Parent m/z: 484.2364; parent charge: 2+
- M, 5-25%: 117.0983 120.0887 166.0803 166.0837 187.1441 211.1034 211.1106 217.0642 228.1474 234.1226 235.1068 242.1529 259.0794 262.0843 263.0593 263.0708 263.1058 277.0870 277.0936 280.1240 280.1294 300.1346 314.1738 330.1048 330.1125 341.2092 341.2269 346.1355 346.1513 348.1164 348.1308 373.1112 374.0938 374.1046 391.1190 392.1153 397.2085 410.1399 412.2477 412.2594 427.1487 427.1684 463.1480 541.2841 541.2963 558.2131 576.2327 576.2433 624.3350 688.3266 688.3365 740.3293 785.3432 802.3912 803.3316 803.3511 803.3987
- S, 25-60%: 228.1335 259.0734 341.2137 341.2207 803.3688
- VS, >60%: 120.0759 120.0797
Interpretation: VQLAEM[+15.9949]NF - 0.99
Calculated monoisotopic mass: 966.4481 Da
Intensity explained: 35%
Backbone bonds with an ion: 6 of 7
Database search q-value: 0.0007
Order not fixed by the main ion series: V1-Q2
Annotation: 166.0837 y1 +F | 280.1294 y2 +N | 427.1684 y3 +M[+15.9949] | 740.3293 y6 +LAE | 228.1335 b2 +VQ | 341.2207 b3 +L | 412.2594 b4 +A | 541.2963 b5 +E | 688.3365 b6 +M[+15.9949] | 802.3912 b7 +N | 263.1058 y2-NH3 | 410.1399 y3-NH3 | 211.1106 b2-NH3 | 624.3350 b6-CH4SO | 785.3432 b7-NH3 | 314.1738 internal-LAE | 120.0797 immonium F

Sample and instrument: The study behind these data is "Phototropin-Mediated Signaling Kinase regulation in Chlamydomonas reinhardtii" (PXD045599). The sample derives from Chlamydomonas reinhardtii. The sample was digested using trypsin. Acquired on TripleTOF 5600.